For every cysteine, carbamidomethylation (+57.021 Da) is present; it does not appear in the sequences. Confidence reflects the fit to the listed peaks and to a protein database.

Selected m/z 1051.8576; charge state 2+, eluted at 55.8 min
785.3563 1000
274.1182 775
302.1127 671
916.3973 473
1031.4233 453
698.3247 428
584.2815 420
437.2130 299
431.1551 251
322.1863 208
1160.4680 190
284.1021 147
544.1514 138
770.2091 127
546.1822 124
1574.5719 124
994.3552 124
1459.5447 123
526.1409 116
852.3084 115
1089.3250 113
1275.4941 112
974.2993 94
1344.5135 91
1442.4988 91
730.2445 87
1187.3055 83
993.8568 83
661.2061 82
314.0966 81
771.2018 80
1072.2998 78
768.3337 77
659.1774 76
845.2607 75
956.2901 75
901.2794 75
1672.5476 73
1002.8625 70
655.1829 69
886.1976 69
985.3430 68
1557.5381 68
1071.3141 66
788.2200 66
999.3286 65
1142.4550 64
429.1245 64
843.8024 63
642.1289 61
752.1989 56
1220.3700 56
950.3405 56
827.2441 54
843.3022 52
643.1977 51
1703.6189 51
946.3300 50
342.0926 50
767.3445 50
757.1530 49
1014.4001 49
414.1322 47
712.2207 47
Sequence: DWEDDS[Phospho]DEDMSNFDRF - near certain
PTMs: phosphorylation on S6; Molecular formula: C84H112N21O39PS; Monoisotopic mass: 2101.6885 Da; Error: +5.8 ppm; Bonds covered: 13 of 15; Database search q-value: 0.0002
Peak assignments:
m/z 785.3563: y6
m/z 274.1182: a2
m/z 302.1127: b2
m/z 916.3973: y7
m/z 1031.4233: y8
m/z 698.3247: y5
m/z 584.2815: y4
m/z 437.2130: y3
m/z 431.1551: b3
m/z 322.1863: y2
m/z 1160.4680: y9
m/z 284.1021: b2-H2O
m/z 546.1822: b4
m/z 1574.5719: y13-H3PO4
m/z 1459.5447: y12-H3PO4
m/z 852.3084: y14-H3PO4 2+
m/z 1089.3250: b9-H3PO4
m/z 1275.4941: y10
m/z 974.2993: b8-H3PO4
m/z 1344.5135: y11-H3PO4
m/z 1442.4988: y11
m/z 1187.3055: b9
m/z 661.2061: b5
m/z 768.3337: y6-NH3
m/z 845.2607: b7-H3PO4
m/z 1672.5476: y13
m/z 1002.8625: prec-H3PO4 2+
m/z 1142.4550: y9-H2O
m/z 1220.3700: b10-H3PO4
m/z 643.1977: b5-H2O
m/z 1703.6189: y14-H3PO4
m/z 767.3445: y6-H2O
m/z 1014.4001: y8-NH3

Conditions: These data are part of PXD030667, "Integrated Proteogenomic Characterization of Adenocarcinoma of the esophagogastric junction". The sample derives from Homo sapiens. Digestion enzyme: trypsin. Acquisition was done on autoflex.